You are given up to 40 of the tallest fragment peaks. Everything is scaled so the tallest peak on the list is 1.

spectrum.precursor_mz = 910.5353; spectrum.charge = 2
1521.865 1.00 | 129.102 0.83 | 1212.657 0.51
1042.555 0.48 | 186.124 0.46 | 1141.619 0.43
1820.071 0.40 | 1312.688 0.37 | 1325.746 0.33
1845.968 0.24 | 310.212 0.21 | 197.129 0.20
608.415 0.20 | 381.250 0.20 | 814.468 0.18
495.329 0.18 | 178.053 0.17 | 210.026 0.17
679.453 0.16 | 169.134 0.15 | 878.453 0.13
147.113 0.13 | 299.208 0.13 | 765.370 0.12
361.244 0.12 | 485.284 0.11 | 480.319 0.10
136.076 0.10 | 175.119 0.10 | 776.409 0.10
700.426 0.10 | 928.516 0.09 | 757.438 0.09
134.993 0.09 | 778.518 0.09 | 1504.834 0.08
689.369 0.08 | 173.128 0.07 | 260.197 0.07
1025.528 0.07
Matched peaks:
147.113: y1
260.197: y2
361.244: y3
700.426: y6
814.468: y8
928.516: y9
1042.555: y10
1141.619: y11
1212.657: y12
1325.746: y13
1521.865: y15
299.208: b3
495.329: b5
608.415: b6
679.453: b7
778.518: b8
129.102: y1-18
1025.528: y10-17
1504.834: y15-17
1820.071: precursor
169.134: PV-28 internal
186.124: GK internal
197.129: PV internal
310.212: PVL internal
381.250: PVLA internal
480.319: PVLAV internal
Top candidate: LGKPVLAVNNGGPLETIK, probability 99%
Formula: C82H142N22O24 | Calculated monoisotopic mass: 1819.0567 Da | Error: -0.4 ppm | Explained intensity: 78% | Protein's organism: Saccharomyces cerevisiae | Residues whose order the peaks leave open: L1-K3, P4-V5, P13-E15

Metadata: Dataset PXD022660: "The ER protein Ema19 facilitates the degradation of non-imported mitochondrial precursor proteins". The study's record names Chlamydomonas reinhardtii and Saccharomyces cerevisiae. Recorded for this sample: material: cell lysate; medium: full medium with 2% glucose; extract: GFP-Trap co-immunoprecipitation, on-bead tryptic digest. The protease used was trypsin. Acquisition was done on Q Exactive HF. Fragment m/z values are singly charged equivalents where a charge could be assigned, and as recorded otherwise.